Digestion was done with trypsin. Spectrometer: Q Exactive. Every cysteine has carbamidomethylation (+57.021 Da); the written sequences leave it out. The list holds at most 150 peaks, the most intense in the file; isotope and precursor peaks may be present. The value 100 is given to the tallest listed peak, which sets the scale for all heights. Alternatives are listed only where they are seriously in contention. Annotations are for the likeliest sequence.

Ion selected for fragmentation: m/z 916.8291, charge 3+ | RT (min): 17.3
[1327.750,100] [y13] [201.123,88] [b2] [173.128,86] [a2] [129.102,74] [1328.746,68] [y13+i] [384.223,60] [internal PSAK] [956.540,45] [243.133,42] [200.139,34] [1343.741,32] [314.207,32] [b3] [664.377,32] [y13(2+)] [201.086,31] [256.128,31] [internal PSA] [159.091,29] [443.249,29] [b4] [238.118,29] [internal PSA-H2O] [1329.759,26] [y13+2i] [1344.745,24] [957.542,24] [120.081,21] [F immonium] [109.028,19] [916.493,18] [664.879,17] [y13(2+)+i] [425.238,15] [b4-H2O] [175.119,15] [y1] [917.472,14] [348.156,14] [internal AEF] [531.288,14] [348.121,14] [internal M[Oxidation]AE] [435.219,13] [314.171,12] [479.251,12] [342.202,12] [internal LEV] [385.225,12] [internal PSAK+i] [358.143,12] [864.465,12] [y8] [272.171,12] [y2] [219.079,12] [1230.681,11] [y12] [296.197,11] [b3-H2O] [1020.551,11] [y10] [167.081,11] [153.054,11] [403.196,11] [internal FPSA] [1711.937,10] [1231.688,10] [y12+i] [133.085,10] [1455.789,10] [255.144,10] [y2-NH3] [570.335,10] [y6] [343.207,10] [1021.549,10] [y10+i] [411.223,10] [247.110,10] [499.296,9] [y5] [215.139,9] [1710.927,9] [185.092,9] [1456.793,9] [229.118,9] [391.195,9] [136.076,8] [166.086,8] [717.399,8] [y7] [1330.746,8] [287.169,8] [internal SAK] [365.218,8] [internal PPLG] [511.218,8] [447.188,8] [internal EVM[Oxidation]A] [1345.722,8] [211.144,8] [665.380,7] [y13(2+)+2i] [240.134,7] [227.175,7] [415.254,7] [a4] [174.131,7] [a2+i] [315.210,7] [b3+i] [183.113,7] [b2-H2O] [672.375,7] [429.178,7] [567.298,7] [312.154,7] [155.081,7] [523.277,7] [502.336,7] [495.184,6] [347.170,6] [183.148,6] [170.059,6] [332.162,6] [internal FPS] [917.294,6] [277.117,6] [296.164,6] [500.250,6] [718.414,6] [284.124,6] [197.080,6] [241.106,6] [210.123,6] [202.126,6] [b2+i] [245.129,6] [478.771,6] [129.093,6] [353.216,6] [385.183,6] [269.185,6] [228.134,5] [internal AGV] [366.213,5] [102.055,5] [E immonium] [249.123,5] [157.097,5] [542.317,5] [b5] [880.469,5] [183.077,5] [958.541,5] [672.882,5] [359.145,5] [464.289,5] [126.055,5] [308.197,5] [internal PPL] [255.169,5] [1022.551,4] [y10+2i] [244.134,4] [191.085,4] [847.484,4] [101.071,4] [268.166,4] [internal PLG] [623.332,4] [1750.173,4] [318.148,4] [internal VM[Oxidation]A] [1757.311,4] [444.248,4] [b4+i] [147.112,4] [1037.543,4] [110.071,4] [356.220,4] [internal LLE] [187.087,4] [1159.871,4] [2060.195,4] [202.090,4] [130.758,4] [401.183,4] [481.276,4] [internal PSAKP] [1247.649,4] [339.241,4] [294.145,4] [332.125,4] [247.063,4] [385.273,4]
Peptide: SLLEVM[Oxidation]AEFPSAKPPLGVFFAGVAPR with an M+2 precursor
Match probability: 98%
Elemental formula: C129H200N30O34S | Calculated mass: 2745.4564 Da | Matched intensity: 50% | Stretches of unproven order: S1-L2, M6-K13, P15-L16, G17-V18, G22-A24